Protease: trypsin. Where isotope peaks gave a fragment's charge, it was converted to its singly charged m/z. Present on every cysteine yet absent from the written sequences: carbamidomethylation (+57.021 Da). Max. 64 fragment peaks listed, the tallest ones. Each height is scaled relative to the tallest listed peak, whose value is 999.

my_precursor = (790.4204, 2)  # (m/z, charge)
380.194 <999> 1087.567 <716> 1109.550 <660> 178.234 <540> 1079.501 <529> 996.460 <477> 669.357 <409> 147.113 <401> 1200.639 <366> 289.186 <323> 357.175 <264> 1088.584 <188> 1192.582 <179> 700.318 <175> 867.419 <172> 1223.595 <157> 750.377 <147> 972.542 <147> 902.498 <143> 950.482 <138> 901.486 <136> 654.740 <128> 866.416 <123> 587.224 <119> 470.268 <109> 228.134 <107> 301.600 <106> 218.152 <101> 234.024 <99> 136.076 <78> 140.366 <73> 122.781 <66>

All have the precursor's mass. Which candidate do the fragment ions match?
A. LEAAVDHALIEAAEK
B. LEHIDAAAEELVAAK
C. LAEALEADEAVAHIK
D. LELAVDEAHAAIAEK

LEHIDAAAEELVAAK, candidate B. Tally of matched b and y ions: 2 for A, 12 for B, 1 for C and 2 for D.

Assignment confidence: secure, 99%
Marked peaks: y1 147.11; y2 218.15; y3 289.19; y9 901.49; y10 972.54; y11 1087.57; y12 1200.64; y13^2+ 669.36; b3 380.19; b7 750.38; b10 1079.50; b11 1192.58